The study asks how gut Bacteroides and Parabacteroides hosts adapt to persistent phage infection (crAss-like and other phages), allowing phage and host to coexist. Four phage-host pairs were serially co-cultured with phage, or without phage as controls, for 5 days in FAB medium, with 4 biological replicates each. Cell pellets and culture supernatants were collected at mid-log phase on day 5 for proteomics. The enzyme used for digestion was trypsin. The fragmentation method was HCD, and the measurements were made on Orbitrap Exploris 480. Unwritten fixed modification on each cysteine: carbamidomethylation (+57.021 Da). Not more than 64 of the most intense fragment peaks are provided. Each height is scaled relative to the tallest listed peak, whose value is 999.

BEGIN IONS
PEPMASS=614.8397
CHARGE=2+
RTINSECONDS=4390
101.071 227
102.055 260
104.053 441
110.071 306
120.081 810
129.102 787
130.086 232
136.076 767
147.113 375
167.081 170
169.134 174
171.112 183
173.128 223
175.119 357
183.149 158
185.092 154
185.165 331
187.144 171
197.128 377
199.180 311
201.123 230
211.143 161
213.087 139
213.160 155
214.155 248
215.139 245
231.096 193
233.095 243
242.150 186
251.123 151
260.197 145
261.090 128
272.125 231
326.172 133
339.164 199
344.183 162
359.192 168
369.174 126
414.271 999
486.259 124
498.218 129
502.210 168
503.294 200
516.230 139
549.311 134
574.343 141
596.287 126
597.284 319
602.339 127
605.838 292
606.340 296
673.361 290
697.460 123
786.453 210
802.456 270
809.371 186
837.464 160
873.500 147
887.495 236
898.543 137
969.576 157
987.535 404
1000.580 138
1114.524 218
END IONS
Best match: MPLTIAAADAVR, good
Calculated monoisotopic mass: 1227.6645 Da; Intensity explained: 14%; Cleavages seen: 5 of 11; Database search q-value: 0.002; Residues whose order the peaks leave open: M1-P2, A6-V11
Annotated peaks:
y1+ +R 175.119
y7+ 673.361
y8+ +I 786.453
y9+ +T 887.495
y10+ +L 1000.580
precursor-H2O++ 605.838
imm. M 104.053
precursor-H2O++ isotope 606.340